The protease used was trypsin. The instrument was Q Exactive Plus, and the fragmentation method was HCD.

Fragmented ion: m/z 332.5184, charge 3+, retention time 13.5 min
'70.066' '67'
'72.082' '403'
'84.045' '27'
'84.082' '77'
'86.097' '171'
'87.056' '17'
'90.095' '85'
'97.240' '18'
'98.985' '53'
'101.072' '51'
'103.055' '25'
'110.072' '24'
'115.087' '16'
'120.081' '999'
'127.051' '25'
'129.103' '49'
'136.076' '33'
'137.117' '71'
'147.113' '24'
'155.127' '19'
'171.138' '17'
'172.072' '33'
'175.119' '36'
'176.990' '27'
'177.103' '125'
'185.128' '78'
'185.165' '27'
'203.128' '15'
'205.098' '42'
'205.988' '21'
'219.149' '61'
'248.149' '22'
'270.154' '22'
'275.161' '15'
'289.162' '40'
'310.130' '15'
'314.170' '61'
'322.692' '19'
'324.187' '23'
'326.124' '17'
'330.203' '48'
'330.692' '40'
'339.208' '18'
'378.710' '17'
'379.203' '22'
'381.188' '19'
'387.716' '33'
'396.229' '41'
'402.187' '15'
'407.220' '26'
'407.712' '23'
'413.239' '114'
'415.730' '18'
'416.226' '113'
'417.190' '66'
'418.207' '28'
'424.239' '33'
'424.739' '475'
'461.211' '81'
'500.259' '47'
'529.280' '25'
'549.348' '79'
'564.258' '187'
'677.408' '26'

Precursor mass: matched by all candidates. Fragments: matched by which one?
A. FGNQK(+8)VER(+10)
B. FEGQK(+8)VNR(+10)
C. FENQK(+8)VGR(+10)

FGNQK(+8)VER(+10), choice A. Tally of matched b and y ions: 9 for A, 2 for B and 2 for C.

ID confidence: confident
Fragment assignments: 72.082 -> immonium V, 84.045 -> immonium E-H2O, 87.056 -> immonium N, 101.072 -> immonium Q, 120.081 -> immonium F, 172.072 -> int(GN), 177.103 -> a2, 185.128 -> y1, 205.098 -> b2, 314.170 -> y2, 330.203 -> y5-H2O^2, 330.692 -> y5-NH3^2, 339.208 -> y5^2, 387.716 -> y6-NH3^2, 396.229 -> y6^2, 413.239 -> y3, 415.730 -> y7-H2O^2, 416.226 -> y7-NH3^2, 424.739 -> y7^2, 549.348 -> y4, 677.408 -> y5